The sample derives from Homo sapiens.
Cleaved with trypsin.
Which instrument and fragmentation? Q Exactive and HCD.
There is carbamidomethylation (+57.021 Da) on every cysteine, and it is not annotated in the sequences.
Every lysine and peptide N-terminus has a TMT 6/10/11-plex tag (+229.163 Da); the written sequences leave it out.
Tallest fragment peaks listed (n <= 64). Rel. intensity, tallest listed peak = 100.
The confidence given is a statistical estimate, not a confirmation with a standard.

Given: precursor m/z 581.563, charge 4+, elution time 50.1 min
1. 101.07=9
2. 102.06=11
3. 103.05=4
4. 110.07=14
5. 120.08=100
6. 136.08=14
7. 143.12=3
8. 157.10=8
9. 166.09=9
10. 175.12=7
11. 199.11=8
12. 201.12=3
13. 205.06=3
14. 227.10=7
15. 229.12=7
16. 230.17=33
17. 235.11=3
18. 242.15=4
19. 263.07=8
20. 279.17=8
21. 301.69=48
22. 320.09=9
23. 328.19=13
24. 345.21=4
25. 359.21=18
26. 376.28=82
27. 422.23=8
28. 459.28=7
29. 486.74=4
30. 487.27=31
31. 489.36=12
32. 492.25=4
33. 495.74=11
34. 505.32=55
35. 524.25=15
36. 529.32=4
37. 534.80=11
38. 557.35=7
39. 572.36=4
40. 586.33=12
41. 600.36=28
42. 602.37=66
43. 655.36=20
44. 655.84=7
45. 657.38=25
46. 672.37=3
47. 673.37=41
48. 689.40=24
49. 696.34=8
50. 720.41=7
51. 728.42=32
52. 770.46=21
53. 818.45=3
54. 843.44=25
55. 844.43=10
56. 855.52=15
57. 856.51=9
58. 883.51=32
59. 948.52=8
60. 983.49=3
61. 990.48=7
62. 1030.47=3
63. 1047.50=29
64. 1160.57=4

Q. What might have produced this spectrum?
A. EQLQDM(ox)GLVDLFSPEK, probability 99%

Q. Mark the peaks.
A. 101.07 Q immonium; 102.06 E immonium; 120.08 F immonium; 199.11 internal-PE-CO; 201.12 internal-DL-CO; 205.06 internal-M(ox)G; 227.10 internal-PE; 229.12 internal-DL; 230.17 whole tag; 235.11 internal-FS; 242.15 internal-QL; 263.07 internal-DM(ox); 301.69 y3^2+; 320.09 internal-DM(ox)G; 328.19 internal-LVD; 345.21 y4^2+; 359.21 b1; 376.28 y1; 459.28 a2; 487.27 b2; 505.32 y2; 572.36 a3; 600.36 b3; 602.37 y3; 672.37 y4-NH3; 689.40 y4; 728.42 b4; 843.44 b5; 990.48 b6; 1030.47 b7-NH3; 1047.50 b7

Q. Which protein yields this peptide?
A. Antithrombin-III (SERPINC1, P01008), residues 365 to 380.